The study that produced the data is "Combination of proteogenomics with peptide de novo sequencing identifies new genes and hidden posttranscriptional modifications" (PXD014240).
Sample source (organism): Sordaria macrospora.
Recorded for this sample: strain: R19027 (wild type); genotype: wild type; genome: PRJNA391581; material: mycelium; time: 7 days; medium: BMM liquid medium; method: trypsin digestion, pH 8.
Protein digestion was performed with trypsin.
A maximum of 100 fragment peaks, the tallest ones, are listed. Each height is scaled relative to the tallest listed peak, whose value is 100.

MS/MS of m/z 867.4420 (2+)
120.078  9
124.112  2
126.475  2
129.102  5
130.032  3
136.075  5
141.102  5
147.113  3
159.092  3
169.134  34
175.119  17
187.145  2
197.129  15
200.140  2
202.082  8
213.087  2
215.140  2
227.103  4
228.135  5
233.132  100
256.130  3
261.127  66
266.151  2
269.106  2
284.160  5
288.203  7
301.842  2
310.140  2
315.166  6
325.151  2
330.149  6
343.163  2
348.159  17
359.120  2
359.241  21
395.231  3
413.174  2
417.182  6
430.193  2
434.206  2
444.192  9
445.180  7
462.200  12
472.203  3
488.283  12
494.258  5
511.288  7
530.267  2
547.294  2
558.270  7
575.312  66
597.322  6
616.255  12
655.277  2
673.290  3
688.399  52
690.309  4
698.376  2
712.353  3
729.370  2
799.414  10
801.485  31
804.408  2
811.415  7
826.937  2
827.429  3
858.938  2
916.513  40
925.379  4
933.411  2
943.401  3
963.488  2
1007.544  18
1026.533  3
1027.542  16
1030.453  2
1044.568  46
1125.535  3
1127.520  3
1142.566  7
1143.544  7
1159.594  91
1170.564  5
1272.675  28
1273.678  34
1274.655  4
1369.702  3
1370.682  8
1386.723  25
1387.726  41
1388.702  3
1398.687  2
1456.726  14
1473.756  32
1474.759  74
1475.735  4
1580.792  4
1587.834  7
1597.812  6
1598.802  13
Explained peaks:
| m/z | ion |
|---|---|
| 175.119 | y1 |
| 197.129 | b2-64 |
| 200.140 | int. NL-28 |
| 202.082 | int. SN |
| 228.135 | int. NL |
| 233.132 | a2 |
| 261.127 | b2 |
| 284.160 | b3-64 |
| 288.203 | y2 |
| 315.166 | int. LSN |
| 330.149 | b3-18 |
| 343.163 | int. NLD |
| 348.159 | b3 |
| 359.120 | int. DQD |
| 359.241 | y3 |
| 430.193 | int. SNLD |
| 434.206 | a4 |
| 444.192 | b4-18 |
| 445.180 | b4-17 |
| 462.200 | b4 |
| 472.203 | int. LDQD |
| 488.283 | y4 |
| 511.288 | b5-64 |
| 575.312 | y5 |
| 673.290 | b6-17 |
| 688.399 | y6 |
| 690.309 | b6 |
| 801.485 | y7 |
| 916.513 | y8 |
| 1027.542 | y9-17 |
| 1044.568 | y9 |
| 1142.566 | y10-17 |
| 1159.594 | y10 |
| 1272.675 | y11 |
| 1273.678 | y11 13C |
| 1369.702 | y12-17 |
| 1386.723 | y12 |
| 1387.726 | y12 13C |
| 1456.726 | y13-17 |
| 1473.756 | y13 |
Proposed peptides:
- M[Oxidation]LSNLDQDILSEALR, probability 99%
Formula: C72H124N20O27S | Explained intensity: 71% | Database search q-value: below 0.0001 | Source protein: HECT-type E3 ubiquitin transferase (SMACR_00686, A0A8S8ZV61) | Protein's organism: Sordaria macrospora | Observed mass: 1732.869 Da